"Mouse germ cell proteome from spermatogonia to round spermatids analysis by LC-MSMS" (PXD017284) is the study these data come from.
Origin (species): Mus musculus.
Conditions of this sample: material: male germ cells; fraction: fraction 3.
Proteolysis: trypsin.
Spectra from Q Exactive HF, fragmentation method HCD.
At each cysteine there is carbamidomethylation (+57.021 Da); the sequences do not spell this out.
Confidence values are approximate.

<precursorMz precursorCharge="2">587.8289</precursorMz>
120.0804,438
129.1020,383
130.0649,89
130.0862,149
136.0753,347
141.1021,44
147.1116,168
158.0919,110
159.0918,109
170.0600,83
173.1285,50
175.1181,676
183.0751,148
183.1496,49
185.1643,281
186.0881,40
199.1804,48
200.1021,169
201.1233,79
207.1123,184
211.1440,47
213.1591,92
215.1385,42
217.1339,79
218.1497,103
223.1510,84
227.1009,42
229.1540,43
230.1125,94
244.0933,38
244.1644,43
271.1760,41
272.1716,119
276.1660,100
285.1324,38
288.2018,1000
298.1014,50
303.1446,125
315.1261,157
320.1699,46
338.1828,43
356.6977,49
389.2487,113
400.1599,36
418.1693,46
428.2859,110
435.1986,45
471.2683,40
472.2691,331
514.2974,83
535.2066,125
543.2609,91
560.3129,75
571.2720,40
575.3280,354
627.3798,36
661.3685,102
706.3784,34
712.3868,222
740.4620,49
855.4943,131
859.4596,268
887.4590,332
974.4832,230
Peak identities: {"175.1181": "y1", "288.2018": "y2", "514.2974": "y4", "627.3798": "y5", "740.4620": "y6", "855.4943": "y7", "320.1699": "b2", "435.1986": "b3", "661.3685": "b5", "887.4590": "b7", "158.0919": "y1-NH3", "271.1760": "y2-NH3", "303.1446": "b2-NH3", "418.1693": "b3-NH3", "859.4596": "a7", "136.0753": "immonium Y"}
Sequence: YRDILPEIR (confident, 99%)
Modifications: none
Precursor error: -6.3 ppm
Matched intensity: 38%
Backbone bonds with an ion: 6 of 8
Protein: Cohesin subunit SA-3 (Stag3, O70576)
Observed mass: 1173.643 Da
Residues the ladder does not order: Y1-R2, P6-E7